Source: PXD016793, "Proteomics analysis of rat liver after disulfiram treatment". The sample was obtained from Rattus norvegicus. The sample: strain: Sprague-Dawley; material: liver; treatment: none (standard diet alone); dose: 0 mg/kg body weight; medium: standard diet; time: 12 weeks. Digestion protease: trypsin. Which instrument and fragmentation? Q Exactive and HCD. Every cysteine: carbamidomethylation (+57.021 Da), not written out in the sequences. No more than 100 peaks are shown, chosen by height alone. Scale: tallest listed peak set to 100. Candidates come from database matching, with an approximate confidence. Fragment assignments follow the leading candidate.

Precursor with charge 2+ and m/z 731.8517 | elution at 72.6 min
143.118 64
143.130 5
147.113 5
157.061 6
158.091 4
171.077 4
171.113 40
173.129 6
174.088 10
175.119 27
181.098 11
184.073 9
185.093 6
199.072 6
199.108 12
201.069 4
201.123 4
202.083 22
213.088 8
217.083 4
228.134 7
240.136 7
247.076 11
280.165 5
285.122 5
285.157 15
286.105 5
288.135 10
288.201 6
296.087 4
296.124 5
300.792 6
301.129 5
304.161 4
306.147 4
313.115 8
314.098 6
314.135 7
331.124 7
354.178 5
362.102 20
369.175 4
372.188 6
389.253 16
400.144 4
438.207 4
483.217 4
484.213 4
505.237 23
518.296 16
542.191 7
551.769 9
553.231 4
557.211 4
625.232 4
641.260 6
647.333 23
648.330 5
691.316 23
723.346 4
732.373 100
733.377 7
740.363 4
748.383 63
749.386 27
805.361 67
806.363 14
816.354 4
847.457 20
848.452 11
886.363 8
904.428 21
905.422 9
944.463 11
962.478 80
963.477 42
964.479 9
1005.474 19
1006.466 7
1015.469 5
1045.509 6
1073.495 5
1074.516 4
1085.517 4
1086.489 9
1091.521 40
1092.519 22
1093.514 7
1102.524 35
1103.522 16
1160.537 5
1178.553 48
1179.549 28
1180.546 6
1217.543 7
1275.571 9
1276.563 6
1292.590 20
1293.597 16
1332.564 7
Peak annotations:
a2	143.118
y1-NH3	158.091
b2	171.113
VT-CO internal	173.129
NS-CO internal	174.088
y1	175.119
NS-H2O internal	184.073
SE-H2O internal	199.072
VT internal	201.123
NS internal	202.083
SE internal	217.083
LN internal	228.134
b3	285.157
y2	288.201
NSE-H2O internal	313.115
NSE internal	331.124
b4-H2O	354.178
b4	372.188
y3	389.253
b5-H2O	483.217
b5-NH3	484.213
y4	518.296
y5	647.333
prec-NH3++	723.346
y6	748.383
y6 isotope	749.386
y7	847.457
y8-H2O	944.463
y8	962.478
y8 isotope	963.477
y8 2nd isotope	964.479
y9-H2O	1073.495
y9	1091.521
y9 isotope	1092.519
y9 2nd isotope	1093.514
y10-H2O	1160.537
y10	1178.553
y10 isotope	1179.549
y10 2nd isotope	1180.546
y11-NH3	1275.571
y11-NH3 isotope	1276.563
y11	1292.590
y11 isotope	1293.597
Best candidate: GLNSES(+27.99)VTEETLR (0.90)
Calculated mass: 1461.6947 Da | Explained intensity: 56% | Bond coverage: 11 of 12 | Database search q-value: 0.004 | Neutral mass: 1461.689 Da | Order not fixed by the main ion series: G1-L2